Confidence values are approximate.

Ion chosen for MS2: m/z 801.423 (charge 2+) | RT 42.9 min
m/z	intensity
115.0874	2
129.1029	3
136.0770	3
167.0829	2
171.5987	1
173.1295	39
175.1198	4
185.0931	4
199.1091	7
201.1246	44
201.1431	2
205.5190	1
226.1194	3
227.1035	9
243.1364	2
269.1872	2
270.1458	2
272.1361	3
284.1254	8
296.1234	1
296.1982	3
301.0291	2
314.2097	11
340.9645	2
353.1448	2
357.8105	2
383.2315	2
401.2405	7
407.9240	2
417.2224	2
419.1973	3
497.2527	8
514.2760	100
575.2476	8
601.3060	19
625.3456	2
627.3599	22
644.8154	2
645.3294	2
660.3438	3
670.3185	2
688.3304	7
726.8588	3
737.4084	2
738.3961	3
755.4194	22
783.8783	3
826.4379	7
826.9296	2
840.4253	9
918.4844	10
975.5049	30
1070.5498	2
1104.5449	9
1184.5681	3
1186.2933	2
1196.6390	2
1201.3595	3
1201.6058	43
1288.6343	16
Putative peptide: SLLSPEGYQLPQNR
Estimated confidence: confident, 99%
PTMs: none; Molecular formula: C70H112N20O23; Monoisotopic mass: 1600.8209 Da; Share of listed intensity explained: 86%; Cleavages seen: 11 of 13; Species: Homo sapiens; Neutral mass: 1600.831 Da
Annotation: 136.0770: immonium Y, 167.0829: int. SP-18, 173.1295: a2, 175.1198: y1, 185.0931: int. SP, 199.1091: int. PE-28, 201.1246: b2, 226.1194: int. PQ, 227.1035: int. PE, 272.1361: y2-17, 284.1254: int. PEG, 296.1982: b3-18, 314.2097: b3, 383.2315: b4-18, 401.2405: b4, 417.2224: y3, 497.2527: y4-17, 514.2760: y4, 575.2476: int. PEGYQ, 601.3060: y10(2+), 627.3599: y5, 644.8154: y11(2+), 688.3304: int. PEGYQL, 738.3961: y6-17, 755.4194: y6, 918.4844: y7, 975.5049: y8, 1070.5498: b10-18, 1104.5449: y9, 1184.5681: y10-17, 1201.6058: y10, 1288.6343: y11

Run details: The sample analysed here came from Homo sapiens. Proteins were digested with trypsin. Fragmentation was carried out by HCD.